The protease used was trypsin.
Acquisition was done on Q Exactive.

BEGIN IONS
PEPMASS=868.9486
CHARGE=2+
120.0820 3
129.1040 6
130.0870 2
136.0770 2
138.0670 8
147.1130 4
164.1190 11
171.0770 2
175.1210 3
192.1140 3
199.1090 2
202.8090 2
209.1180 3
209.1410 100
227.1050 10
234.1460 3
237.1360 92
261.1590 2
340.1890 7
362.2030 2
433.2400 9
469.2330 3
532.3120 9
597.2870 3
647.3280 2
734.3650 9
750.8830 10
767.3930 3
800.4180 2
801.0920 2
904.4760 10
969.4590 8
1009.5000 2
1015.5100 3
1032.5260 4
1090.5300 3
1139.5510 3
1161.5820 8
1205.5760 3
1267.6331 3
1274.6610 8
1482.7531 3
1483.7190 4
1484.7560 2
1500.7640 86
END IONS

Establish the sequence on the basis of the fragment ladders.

The precursor m/z of 868.9486 at charge 2+ translates to a neutral mass of 1735.883 Da.

Beginning at water plus a proton (19.018), read the y ions from the C-terminus:
y1 147.1130: +128.0952 = K
y2 234.1460: +87.0330 = S
y3 362.2030: +128.0570 = Q
y4 433.2400: +71.0370 = A
y5 532.3120: +99.0720 = V
y6 647.3280: +115.0160 = D
y7 734.3650: +87.0370 = S
y9 904.4760: +170.1110 = a gap (could be A + V, or G + L/I, in either order)
y10 1032.5260: +128.0500 = Q
y11 1161.5820: +129.0560 = E
y12 1274.6610: +113.0790 = L/I
y14 1500.7640: +226.1030 = a gap (could be E + P, in either order)
Delta mass, final y ion to intact peptide (MH+): 236.13 = a gap (could be H + V, in either order)

b-ion ladder, read starting at the N-terminus, from a single proton (1.007):
b2 237.1360: +236.1287 = a gap (could be H + V, in either order)
b? 1205.5760: +968.4400 = a stretch of undetermined residues

Combined: (236.1287 Da)(226.1030 Da)LEQ(170.1110 Da)SDVAQSK. These steps give only the mass of each gap. Mass does not tell L from I, so L stands for either.

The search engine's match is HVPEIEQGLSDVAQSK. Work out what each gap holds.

236.1287 = HV (calculated 236.127)
226.1030 = PE (calculated 226.095)
170.1110 = GL (calculated 170.106)
Peptide mass: 1735.874 Da (calculated).

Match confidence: confident, 99%
Labelled peaks: 129.10 is y1-H2O, 130.09 is y1-NH3, 147.11 is y1, 199.11 is int. PE-CO, 209.14 is a2, 227.11 is int. PE, 234.15 is y2, 237.14 is b2, 340.19 is int. PEI, 362.20 is y3, 433.24 is y4, 469.23 is int. PEIE, 532.31 is y5, 597.29 is int. PEIEQ, 647.33 is y6, 734.37 is y7, 750.88 is y14++, 800.42 is y15++, 904.48 is y9, 1015.51 is y10-NH3, 1032.53 is y10, 1161.58 is y11, 1205.58 is b11, 1274.66 is y12, 1482.75 is y14-H2O, 1483.72 is y14-NH3, 1500.76 is y14